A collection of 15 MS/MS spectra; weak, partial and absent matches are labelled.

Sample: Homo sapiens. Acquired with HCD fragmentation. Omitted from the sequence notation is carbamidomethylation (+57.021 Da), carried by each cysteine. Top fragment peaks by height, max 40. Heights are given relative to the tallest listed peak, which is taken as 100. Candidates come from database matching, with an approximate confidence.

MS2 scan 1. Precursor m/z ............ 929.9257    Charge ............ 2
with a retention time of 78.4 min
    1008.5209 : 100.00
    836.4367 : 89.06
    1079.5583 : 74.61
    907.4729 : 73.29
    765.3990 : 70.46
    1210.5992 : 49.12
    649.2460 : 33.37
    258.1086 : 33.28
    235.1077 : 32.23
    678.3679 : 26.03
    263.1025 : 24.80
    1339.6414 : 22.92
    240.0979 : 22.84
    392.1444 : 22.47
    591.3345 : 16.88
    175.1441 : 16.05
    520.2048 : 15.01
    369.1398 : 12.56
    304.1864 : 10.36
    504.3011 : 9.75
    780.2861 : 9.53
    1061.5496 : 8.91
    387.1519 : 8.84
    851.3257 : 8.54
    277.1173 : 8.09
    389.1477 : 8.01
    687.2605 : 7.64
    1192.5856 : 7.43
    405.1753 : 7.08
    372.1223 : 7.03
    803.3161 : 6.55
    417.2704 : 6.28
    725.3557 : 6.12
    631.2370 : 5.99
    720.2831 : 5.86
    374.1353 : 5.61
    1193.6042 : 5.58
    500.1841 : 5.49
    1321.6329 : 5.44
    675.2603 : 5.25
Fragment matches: y9 at 907.4729; y10 +T at 1008.5209; y11 +A at 1079.5583; y12 +M at 1210.5992; y13 +E at 1339.6414; b2 +DF at 263.1025; b3 +E at 392.1444; b4 +Q at 520.2048; b5 +E at 649.2460; b6 +M at 780.2861; b7 +A at 851.3257; y11-H2O at 1061.5496; y12-H2O at 1192.5856; y13-H2O at 1321.6329; b3-H2O at 374.1353; b5-H2O at 631.2370; a2 at 235.1077; internal EQ-H2O at 240.0979; internal EQ at 258.1086; internal FE at 277.1173; internal EQE-H2O at 369.1398; internal EQE at 387.1519; internal QEM at 389.1477; internal FEQ at 405.1753
Best match: DFEQEMATVASSSSLEK
Confidence in the match: highly likely
Bond coverage: 7 of 16 | Precursor neutral mass: 1857.837 Da | Order not fixed by the main ion series: D1-F2, V9-K17

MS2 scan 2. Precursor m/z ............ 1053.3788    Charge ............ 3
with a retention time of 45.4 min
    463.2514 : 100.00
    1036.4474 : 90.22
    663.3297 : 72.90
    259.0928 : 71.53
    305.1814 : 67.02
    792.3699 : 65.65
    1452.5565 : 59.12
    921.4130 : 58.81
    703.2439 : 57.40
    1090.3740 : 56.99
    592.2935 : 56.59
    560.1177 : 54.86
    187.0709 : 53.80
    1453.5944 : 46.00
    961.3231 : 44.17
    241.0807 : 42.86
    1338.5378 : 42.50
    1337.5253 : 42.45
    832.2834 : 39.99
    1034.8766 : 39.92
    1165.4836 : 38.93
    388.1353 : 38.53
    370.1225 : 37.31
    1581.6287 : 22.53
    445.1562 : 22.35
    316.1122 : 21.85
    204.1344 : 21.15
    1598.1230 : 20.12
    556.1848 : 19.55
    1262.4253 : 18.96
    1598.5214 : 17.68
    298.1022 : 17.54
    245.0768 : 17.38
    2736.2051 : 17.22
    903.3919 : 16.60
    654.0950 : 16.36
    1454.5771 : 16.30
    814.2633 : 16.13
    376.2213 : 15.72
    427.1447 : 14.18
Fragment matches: y2 +GK at 204.1344; y3 +T at 305.1814; y4 +A at 376.2213; y5 +S at 463.2514; y6 +E at 592.2935; y7 +A at 663.3297; y8 +E at 792.3699; y9 +E at 921.4130; y10 +D at 1036.4474; y11 +E at 1165.4836; y13 +GD at 1337.5253; y14 +D at 1452.5565; y20 2+ at 1034.8766; b2 +GE at 187.0709; b3 +E at 316.1122; b4 +E at 445.1562; b6 +EE at 703.2439; b7 +E at 832.2834; b8 +E at 961.3231; b9 +E at 1090.3740; b11 +GD at 1262.4253; y9-H2O at 903.3919; b3-H2O at 298.1022; b4-H2O at 427.1447; b5-H2O at 556.1848; b7-H2O at 814.2633; internal EE-H2O at 241.0807; internal ED at 245.0768; internal EE at 259.0928; internal EEE-H2O at 370.1225; internal EEE at 388.1353; y13 13C at 1338.5378
Best match: GEEEEEEEEGDGEEEDGDEDEEAESATGK
Confidence in the match: almost certain
Bond coverage: 20 of 28 | Precursor neutral mass: 3157.115 Da | Order not fixed by the main ion series: G1-E2, G10-D11, G12-E15, G17-D18, G28-K29

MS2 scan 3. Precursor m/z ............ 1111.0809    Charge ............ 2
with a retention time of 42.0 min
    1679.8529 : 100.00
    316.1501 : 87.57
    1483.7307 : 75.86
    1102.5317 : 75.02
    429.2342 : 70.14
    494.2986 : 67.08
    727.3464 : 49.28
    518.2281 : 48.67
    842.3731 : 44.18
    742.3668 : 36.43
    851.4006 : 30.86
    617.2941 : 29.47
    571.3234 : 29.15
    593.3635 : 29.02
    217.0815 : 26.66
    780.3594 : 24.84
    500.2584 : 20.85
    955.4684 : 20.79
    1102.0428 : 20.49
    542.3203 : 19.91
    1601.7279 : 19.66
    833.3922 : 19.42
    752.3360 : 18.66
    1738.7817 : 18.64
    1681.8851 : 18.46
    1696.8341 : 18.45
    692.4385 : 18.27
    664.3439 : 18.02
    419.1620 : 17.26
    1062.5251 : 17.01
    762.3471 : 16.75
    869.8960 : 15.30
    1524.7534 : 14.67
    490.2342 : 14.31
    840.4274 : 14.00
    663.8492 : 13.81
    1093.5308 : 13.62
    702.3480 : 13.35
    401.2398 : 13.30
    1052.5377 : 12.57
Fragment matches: y8 at 727.3464; y9 +N(+0.98) at 842.3731; y10 +I at 955.4684; y15 at 1483.7307; y15 2+ at 742.3668; y17 +PV at 1679.8529; y17 2+ at 840.4274; b2 +SE at 217.0815; b3 +V at 316.1501; b4 +I at 429.2342; b5 +L at 542.3203; a4 at 401.2398
Best match: SEVILPVPAFNVIN(+0.98)GGSHAGNK
Confidence in the match: highly likely
Bond coverage: 8 of 21 | Precursor neutral mass: 2220.147 Da | Order not fixed by the main ion series: S1-E2, P6-V7, P8-V12, G15-K22

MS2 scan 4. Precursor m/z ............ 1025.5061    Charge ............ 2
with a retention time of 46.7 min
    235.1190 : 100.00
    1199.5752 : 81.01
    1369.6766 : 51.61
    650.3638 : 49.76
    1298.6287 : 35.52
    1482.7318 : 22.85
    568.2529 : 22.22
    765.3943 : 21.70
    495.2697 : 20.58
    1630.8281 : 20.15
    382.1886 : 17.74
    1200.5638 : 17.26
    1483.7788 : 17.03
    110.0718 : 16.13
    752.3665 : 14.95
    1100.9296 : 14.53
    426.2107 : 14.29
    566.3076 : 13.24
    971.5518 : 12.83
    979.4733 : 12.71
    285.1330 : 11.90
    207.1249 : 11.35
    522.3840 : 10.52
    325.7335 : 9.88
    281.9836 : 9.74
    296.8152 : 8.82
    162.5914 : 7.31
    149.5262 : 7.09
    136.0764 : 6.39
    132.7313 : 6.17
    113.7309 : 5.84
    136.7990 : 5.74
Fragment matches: y5 at 650.3638; y6 +D at 765.3943; y8 +VD at 979.4733; y10 +GY at 1199.5752; y11 +V at 1298.6287; y12 +A at 1369.6766; y13 +I at 1482.7318; b5 at 568.2529; b7 +IA at 752.3665; internal PH-CO at 207.1249; internal PH at 235.1190; internal HF at 285.1330; internal PHF at 382.1886; internal PHFI at 495.2697; internal PHFIA at 566.3076; H immonium at 110.0718; Y immonium at 136.0764
Best match: GEPHFIAVGYVDDTQFVR
Confidence in the match: highly likely
Bond coverage: 7 of 17 | Precursor neutral mass: 2048.998 Da | Order not fixed by the main ion series: G1-F5, G9-Y10, V11-D12, T14-R18

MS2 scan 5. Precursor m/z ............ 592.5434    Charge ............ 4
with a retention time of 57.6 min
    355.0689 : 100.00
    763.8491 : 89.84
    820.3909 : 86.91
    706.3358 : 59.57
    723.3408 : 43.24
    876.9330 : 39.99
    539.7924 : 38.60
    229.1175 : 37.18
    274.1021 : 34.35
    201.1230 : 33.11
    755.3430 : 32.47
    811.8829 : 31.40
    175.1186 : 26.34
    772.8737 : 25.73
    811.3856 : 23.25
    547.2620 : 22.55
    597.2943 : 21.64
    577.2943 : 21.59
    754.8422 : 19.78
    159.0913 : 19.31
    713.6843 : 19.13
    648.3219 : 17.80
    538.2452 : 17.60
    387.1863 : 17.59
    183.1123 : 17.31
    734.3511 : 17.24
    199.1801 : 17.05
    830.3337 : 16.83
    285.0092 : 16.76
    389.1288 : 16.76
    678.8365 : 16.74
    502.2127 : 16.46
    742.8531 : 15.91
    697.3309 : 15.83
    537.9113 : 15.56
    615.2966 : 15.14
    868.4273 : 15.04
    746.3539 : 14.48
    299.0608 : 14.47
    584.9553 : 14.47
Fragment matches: y1 +R at 175.1186; y12 2+ at 706.3358; y13 2+ +D at 763.8491; y14 2+ +I at 820.3909; y14 3+ at 547.2620; y15 2+ +I at 876.9330; y15 3+ at 584.9553; y19 3+ at 713.6843; b2 +LD at 229.1175; b4 +TG at 387.1863; b5 +D at 502.2127; b6 +I at 615.2966; y12-H2O 2+ at 697.3309; y13-H2O 2+ at 754.8422; y13-NH3 2+ at 755.3430; y14-H2O 2+ at 811.3856; y14-NH3 2+ at 811.8829; y15-NH3 2+ at 868.4273; a2 at 201.1230; internal DTG at 274.1021; internal DTGD at 389.1288
Best match: LDTGDIIIDGGNSEYRDTTRR
Confidence in the match: highly likely
Bond coverage: 8 of 20 | Precursor neutral mass: 2366.144 Da | Order not fixed by the main ion series: L1-D2, T3-G4, G10-R20

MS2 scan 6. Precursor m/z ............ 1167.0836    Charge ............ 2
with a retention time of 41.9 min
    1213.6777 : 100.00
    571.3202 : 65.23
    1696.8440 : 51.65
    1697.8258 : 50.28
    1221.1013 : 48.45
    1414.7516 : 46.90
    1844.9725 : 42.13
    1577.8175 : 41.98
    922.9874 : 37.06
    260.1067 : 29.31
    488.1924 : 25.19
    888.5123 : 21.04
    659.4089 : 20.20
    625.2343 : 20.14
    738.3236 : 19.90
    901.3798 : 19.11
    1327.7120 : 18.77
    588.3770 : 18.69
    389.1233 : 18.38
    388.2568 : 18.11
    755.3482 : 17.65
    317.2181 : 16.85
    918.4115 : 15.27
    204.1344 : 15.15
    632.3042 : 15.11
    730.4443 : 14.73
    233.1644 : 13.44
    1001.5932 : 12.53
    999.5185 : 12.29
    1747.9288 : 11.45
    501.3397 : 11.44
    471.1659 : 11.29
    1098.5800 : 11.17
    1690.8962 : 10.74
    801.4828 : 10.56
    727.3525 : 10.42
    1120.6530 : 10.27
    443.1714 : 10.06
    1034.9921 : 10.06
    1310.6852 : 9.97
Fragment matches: y2 +GK at 204.1344; y3 +L at 317.2181; y4 +A at 388.2568; y5 +L at 501.3397; y6 +S at 588.3770; y7 +A at 659.4089; y8 +A at 730.4443; y9 +A at 801.4828; y10 +S at 888.5123; y11 +L at 1001.5932; y13 +PD at 1213.6777; y14 +N at 1327.7120; y15 +S at 1414.7516; y16 +Y at 1577.8175; y17 +L at 1690.8962; y18 +G at 1747.9288; y19 +P at 1844.9725; y19 2+ at 922.9874; b2 +VC at 260.1067; b4 +NN at 488.1924; b7 +PGL at 755.3482; b8 +Y at 918.4115; y14-NH3 at 1310.6852; b4-NH3 at 471.1659; b6-NH3 at 625.2343; b7-NH3 at 738.3236; b8-NH3 at 901.3798; a7 at 727.3525; internal CNN at 389.1233; internal PGLYSN at 632.3042
Best match: VCNNPGLYSNPDLSAAASLALGK as its M+1 isotope
Confidence in the match: highly likely
Bond coverage: 18 of 22 | Precursor neutral mass: 2332.153 Da (M+1 peak) | Order not fixed by the main ion series: V1-C2, P11-D12, G22-K23

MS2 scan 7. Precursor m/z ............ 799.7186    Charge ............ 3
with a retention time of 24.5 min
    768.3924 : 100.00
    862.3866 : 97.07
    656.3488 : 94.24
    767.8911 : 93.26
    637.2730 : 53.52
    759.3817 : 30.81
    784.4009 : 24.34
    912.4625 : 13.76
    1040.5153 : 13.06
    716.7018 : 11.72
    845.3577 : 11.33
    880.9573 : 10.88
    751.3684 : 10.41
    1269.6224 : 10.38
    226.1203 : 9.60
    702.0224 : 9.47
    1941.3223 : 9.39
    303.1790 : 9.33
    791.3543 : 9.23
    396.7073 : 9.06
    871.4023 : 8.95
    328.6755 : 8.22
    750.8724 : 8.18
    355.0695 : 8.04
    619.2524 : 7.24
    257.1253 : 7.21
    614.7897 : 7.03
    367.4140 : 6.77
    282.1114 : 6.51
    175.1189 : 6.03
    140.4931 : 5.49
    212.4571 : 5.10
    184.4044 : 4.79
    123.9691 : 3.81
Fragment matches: y1 +R at 175.1189; y2 +Q at 303.1790; y5 +PQQ at 656.3488; y5 2+ at 328.6755; y6 +Q at 784.4009; y7 +Q at 912.4625; y8 +Q at 1040.5153; y10 +TQ at 1269.6224; y13 2+ +PPA at 767.8911; b6 at 637.2730; b8 +PQ at 862.3866; b12 2+ at 614.7897; y13-NH3 2+ at 759.3817; b6-H2O at 619.2524; b8-NH3 at 845.3577; internal QP at 226.1203; internal QQ at 257.1253; y13 2+ 13C at 768.3924
Best match: GHGEQQPQPPATQQQQPQQQR as its M+1 isotope
Confidence in the match: highly likely
Bond coverage: 10 of 20 | Precursor neutral mass: 2396.134 Da (M+1 peak) | Order not fixed by the main ion series: G1-Q6, P7-Q8, P9-A11, P17-Q19

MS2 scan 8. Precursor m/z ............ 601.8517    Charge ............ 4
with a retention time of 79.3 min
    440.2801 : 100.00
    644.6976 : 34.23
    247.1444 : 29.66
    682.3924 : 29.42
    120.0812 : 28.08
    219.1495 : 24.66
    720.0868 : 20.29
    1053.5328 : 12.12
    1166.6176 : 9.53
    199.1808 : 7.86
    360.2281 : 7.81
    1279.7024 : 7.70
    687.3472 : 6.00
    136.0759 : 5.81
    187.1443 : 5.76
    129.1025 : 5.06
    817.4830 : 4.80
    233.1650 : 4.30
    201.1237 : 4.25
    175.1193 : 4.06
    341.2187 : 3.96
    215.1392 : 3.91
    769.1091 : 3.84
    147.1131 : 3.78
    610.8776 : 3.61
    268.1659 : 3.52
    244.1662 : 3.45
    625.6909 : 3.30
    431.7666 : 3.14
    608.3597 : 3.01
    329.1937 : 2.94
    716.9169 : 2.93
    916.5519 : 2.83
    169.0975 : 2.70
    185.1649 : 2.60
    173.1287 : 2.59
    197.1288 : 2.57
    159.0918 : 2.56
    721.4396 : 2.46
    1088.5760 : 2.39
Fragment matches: y1 +R at 175.1193; y3 +PG at 329.1937; y8 2+ at 440.2801; y11 2+ +IID at 610.8776; y13 2+ +PD at 716.9169; y17 3+ at 625.6909; y18 3+ +G at 644.6976; y19 3+ +I at 682.3924; y20 3+ +I at 720.0868; y21 3+ +F at 769.1091; b2 +VF at 247.1444; b3 +I at 360.2281; y8-NH3 2+ at 431.7666; a2 at 219.1495; internal PA at 169.0975; F immonium at 120.0812
Best match: VFIIGATNRPDIIDPAILRPGR
Confidence in the match: highly likely
Bond coverage: 10 of 21 | Precursor neutral mass: 2403.378 Da | Order not fixed by the main ion series: A6-R9, P10-D11, I12-D14, P15-R19, P20-G21

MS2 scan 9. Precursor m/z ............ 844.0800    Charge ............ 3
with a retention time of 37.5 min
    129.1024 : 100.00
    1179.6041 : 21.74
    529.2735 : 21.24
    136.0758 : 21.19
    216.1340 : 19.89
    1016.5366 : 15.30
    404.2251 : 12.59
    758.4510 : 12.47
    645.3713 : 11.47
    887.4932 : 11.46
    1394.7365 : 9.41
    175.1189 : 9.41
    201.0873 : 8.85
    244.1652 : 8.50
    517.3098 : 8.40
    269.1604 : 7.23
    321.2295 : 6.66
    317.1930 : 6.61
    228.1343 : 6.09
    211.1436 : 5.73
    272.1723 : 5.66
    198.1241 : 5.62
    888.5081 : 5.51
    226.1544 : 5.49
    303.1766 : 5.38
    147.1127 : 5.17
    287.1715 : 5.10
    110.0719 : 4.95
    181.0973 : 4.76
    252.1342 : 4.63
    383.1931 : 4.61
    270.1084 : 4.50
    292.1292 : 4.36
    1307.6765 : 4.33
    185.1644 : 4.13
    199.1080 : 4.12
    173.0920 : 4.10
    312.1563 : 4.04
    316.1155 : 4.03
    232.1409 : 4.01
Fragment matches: y1 +R at 175.1189; y2 +G at 232.1409; y3 +A at 303.1766; y4 +T at 404.2251; y5 +I at 517.3098; y6 +Q at 645.3713; y7 +L at 758.4510; y8 +E at 887.4932; y9 +E at 1016.5366; y10 +Y at 1179.6041; Y immonium at 136.0758
Best match: RAEAESWYQ(+0.98)TKYEELQITAGR
Confidence in the match: about even
Runners-up: RAEAESWYQTKYEELQITAGR as its M+1 isotope (about even)
Precursor neutral mass: 2529.218 Da

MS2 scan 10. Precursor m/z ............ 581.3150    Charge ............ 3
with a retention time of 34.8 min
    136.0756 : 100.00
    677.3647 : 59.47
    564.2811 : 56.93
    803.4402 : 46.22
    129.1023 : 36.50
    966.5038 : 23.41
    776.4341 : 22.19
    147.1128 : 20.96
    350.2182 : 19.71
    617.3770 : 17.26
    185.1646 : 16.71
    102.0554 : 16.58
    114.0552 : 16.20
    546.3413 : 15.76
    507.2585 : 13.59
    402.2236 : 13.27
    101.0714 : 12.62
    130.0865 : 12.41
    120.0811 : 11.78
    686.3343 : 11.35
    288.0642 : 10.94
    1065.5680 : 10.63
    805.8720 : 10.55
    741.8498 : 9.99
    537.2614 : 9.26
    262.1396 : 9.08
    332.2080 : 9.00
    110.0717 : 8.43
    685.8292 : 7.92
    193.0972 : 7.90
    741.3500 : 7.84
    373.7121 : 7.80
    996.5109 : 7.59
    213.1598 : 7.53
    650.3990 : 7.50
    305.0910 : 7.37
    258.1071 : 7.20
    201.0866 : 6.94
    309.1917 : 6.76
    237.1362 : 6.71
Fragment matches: y1 +K at 147.1128; y4 +SCI at 507.2585; y5 +G at 564.2811; y6 +I at 677.3647; y7 +V at 776.4341; y9 +GY at 996.5109; b2 +HV at 237.1362; b3 +I at 350.2182; b5 +PV at 546.3413; b6 +A at 617.3770; b6 2+ at 309.1917; b7 2+ +E at 373.7121; b8 +G at 803.4402; b8 2+ at 402.2236; b9 +Y at 966.5038; b10 +V at 1065.5680; y1-H2O at 129.1023; y1-NH3 at 130.0865; b3-H2O at 332.2080; internal VI-CO at 185.1646; internal AE at 201.0866; internal VI at 213.1598; internal AEG at 258.1071; internal GSC at 305.0910; E immonium at 102.0554; H immonium at 110.0717; Y immonium at 136.0756
Best match: HVIPVAEGYVIGSCIK
Confidence in the match: almost certain
Bond coverage: 11 of 15 | Precursor neutral mass: 1740.923 Da | Order not fixed by the main ion series: H1-V2, P4-V5, S13-I15

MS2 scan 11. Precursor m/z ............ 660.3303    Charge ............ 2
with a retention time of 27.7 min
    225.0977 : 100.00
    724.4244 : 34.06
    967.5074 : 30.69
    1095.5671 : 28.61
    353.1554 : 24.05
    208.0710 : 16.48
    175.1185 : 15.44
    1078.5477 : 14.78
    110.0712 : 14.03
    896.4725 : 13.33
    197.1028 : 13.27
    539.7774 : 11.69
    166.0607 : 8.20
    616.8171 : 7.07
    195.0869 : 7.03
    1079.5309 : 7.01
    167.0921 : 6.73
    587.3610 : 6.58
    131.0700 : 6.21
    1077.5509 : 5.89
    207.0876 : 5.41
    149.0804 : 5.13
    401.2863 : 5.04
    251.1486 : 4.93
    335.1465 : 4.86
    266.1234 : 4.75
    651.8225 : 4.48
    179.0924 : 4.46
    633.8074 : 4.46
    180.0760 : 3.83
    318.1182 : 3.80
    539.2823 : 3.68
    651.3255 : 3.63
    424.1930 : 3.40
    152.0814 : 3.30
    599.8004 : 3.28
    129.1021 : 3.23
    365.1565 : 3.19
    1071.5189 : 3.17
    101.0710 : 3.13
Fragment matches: y1 +R at 175.1185; y3 +LI at 401.2863; y4 +W at 587.3610; y5 +H at 724.4244; y7 +GD at 896.4725; y8 +A at 967.5074; y9 +Q at 1095.5671; y10 2+ +H at 616.8171; b2 +SH at 225.0977; b3 +Q at 353.1554; b4 +A at 424.1930; y9-H2O at 1077.5509; y9-NH3 at 1078.5477; y9-H2O 2+ at 539.2823; y9-NH3 2+ at 539.7774; b2-H2O at 207.0876; b3-H2O at 335.1465; a2 at 197.1028; parent-H2O 2+ at 651.3255; parent-NH3 2+ at 651.8225; internal HQ at 266.1234; Q immonium at 101.0710; H immonium at 110.0712
Best match: SHQAGDHWLIR
Confidence in the match: almost certain
Bond coverage: 8 of 10 | Precursor neutral mass: 1318.646 Da | Order not fixed by the main ion series: G5-D6

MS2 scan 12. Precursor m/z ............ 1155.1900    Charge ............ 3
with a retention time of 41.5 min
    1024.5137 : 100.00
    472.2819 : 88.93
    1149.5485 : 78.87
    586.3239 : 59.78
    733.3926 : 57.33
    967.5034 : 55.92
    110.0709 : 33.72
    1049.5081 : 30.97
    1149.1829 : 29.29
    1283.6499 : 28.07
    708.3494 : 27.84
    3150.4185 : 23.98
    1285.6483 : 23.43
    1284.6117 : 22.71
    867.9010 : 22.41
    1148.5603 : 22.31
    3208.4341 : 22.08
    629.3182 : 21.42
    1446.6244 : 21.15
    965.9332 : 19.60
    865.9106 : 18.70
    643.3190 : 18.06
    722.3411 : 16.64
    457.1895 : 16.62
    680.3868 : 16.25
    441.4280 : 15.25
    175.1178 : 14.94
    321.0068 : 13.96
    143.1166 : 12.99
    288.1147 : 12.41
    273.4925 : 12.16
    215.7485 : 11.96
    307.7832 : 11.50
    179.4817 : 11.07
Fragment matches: y1 +R at 175.1178; y4 +PLS at 472.2819; y5 +N at 586.3239; y6 +F at 733.3926; y8 +PH at 967.5034; y9 +G at 1024.5137; y12 +TSA at 1283.6499; y13 2+ +C at 722.3411; b7 at 708.3494; parent-H2O 3+ at 1149.1829; internal TEG at 288.1147; H immonium at 110.0709
Best match: LTEGLHGFHVHEFGDN(+0.98)TAGCTSAGPHFNPLSR
Confidence in the match: about even
Runners-up: LTEGLHGFHVHEFGDNTAGCTSAGPHFNPLSR as its M+1 isotope (less likely)
Precursor neutral mass: 3462.548 Da

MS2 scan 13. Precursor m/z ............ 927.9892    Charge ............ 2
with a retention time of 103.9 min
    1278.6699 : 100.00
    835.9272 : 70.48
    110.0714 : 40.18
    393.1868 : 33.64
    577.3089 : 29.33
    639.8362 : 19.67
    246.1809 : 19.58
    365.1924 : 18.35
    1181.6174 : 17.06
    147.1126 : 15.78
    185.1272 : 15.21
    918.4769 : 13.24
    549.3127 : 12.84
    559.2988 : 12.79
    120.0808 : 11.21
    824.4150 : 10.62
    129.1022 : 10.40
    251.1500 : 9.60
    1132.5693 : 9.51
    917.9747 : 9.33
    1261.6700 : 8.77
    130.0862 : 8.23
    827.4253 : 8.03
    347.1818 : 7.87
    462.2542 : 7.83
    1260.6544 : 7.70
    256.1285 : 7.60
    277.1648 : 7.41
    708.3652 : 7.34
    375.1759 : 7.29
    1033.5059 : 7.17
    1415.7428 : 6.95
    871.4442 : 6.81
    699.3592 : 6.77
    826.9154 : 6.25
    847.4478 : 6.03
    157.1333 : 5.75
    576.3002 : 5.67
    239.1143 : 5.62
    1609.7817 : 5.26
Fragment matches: y1 +K at 147.1126; y2 +V at 246.1809; y4 +SE at 462.2542; y5 +N at 576.3002; y7 +TF at 824.4150; y10 +PFI at 1181.6174; y11 +P at 1278.6699; y11 2+ at 639.8362; y12 +H at 1415.7428; y12 2+ at 708.3652; y15 2+ +PGT at 835.9272; y16 2+ +A at 871.4442; b2 +LA at 185.1272; b6 at 577.3089; b9 +PPF at 918.4769; b15 at 1609.7817; y1-H2O at 129.1022; y1-NH3 at 130.0862; y11-H2O at 1260.6544; y12-H2O 2+ at 699.3592; y15-H2O 2+ at 826.9154; y15-NH3 2+ at 827.4253; b6-H2O at 559.2988; b12-H2O at 1261.6700; a2 at 157.1333; a6 at 549.3127; internal TH at 239.1143; internal PGT at 256.1285; internal PGTH at 393.1868; H immonium at 110.0714; F immonium at 120.0808
Best match: LAPGTHPPFITFNSEVK
Confidence in the match: almost certain
Bond coverage: 11 of 16 | Precursor neutral mass: 1853.964 Da | Order not fixed by the main ion series: P3-T5, P8-F9, T11-F12, S14-E15

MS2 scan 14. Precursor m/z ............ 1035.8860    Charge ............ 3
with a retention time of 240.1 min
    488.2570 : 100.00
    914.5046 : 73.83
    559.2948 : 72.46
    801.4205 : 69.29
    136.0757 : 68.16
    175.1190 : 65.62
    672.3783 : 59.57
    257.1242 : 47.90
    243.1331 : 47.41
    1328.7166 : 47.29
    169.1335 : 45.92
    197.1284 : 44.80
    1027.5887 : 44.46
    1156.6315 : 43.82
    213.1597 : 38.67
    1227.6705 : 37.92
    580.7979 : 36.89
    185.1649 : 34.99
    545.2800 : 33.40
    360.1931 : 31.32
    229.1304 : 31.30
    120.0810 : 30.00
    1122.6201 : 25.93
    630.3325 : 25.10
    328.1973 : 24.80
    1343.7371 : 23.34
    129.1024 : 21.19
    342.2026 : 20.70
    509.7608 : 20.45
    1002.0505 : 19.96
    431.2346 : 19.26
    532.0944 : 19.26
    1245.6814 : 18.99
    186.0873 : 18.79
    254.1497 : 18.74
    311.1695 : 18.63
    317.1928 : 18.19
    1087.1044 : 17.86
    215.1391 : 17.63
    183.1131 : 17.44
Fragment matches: y1 +R at 175.1190; y3 +AA at 317.1928; y4 +N at 431.2346; y5 +G at 488.2570; y6 +A at 559.2948; y7 +L at 672.3783; y8 +E at 801.4205; y9 +L at 914.5046; y10 +I at 1027.5887; y11 +E at 1156.6315; y12 +A at 1227.6705; y13 +T at 1328.7166; b10 2+ at 509.7608; b11 2+ +A at 545.2800; b12 2+ +A at 580.7979; b13 2+ +V at 630.3325; y2-NH3 at 229.1304; b2-NH3 2+ at 120.0810; internal PV-CO at 169.1335; internal VL-CO at 185.1649; internal NA at 186.0873; internal PV at 197.1284; internal VL at 213.1597; internal LT at 215.1391; internal LE at 243.1331; internal NAA at 257.1242; internal VLE at 342.2026; internal PVY at 360.1931; Y immonium at 136.0757
Best match: RVGAGAPVYM(+15.99)AAVLEYLTAEILELAGNAAR
Confidence in the match: almost certain
Bond coverage: 16 of 29 | Precursor neutral mass: 3104.636 Da | Order not fixed by the main ion series: R1-M10, L14-L17

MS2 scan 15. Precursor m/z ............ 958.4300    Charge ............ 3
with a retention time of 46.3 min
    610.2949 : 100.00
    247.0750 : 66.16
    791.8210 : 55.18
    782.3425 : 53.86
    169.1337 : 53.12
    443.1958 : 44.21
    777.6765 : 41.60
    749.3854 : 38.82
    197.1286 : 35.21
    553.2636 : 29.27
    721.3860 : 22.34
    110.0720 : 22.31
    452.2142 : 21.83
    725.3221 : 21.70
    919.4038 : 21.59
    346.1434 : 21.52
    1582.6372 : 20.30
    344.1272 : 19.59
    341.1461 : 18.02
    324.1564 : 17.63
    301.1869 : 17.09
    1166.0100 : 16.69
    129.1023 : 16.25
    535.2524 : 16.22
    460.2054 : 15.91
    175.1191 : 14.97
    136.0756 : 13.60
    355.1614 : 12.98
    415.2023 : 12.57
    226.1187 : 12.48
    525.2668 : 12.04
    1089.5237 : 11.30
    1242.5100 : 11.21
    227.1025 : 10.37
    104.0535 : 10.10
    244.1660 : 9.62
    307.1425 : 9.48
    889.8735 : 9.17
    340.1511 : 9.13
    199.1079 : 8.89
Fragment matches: y1 +R at 175.1191; y5 at 610.2949; y6 +N(+0.98) at 725.3221; y7 +G at 782.3425; y8 +H at 919.4038; y8 2+ at 460.2054; H immonium at 110.0720; Y immonium at 136.0756
Best match: HSEAAPTEQTPVVRQCYHGN(+0.98)GQSYR
Confidence in the match: highly likely
Bond coverage: 5 of 24 | Precursor neutral mass: 2872.268 Da | Order not fixed by the main ion series: H1-Y17, G21-Y24